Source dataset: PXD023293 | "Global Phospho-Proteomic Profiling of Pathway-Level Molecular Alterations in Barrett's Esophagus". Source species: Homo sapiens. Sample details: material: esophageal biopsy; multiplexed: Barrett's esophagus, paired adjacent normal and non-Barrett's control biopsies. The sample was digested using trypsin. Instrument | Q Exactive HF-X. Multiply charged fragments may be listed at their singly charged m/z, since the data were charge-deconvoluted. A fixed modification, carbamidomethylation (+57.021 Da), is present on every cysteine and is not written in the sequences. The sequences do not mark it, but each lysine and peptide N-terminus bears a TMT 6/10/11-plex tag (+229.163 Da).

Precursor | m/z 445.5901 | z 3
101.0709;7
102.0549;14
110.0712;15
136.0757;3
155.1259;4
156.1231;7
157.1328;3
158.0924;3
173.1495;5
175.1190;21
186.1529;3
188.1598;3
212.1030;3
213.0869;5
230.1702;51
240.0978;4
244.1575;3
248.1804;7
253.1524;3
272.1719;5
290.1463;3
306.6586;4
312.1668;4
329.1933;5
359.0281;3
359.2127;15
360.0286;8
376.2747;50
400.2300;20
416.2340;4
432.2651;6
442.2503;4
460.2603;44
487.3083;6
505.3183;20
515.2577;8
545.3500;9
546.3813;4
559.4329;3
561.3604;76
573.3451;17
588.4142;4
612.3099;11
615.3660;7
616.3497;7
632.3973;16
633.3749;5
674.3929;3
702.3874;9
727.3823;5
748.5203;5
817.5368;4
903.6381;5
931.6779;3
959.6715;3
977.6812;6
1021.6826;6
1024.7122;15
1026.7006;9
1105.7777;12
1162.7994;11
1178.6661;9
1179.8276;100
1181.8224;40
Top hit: ETIEQEK
How sure: high
Chemical formula: C52[13C]8H101N11[15N]2O20
Monoisotopic mass: 1333.7495 Da
Precursor error: -0.8 ppm
Explained intensity: 36%
Bond coverage: 6 of 6
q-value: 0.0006
Precursor neutral mass: 1333.748 Da
Order taken from the database: none
Identified fragments:
101.0709: immonium Q
102.0549: immonium E
230.1702: tag ion
244.1575: y2-H2O²⁺
359.2127: b1
376.2747: y1
432.2651: a2
442.2503: b2-H2O
460.2603: b2
487.3083: y2-H2O
505.3183: y2
545.3500: a3
573.3451: b3
615.3660: y3-H2O
616.3497: y3-NH3
633.3749: y3
674.3929: a4
702.3874: b4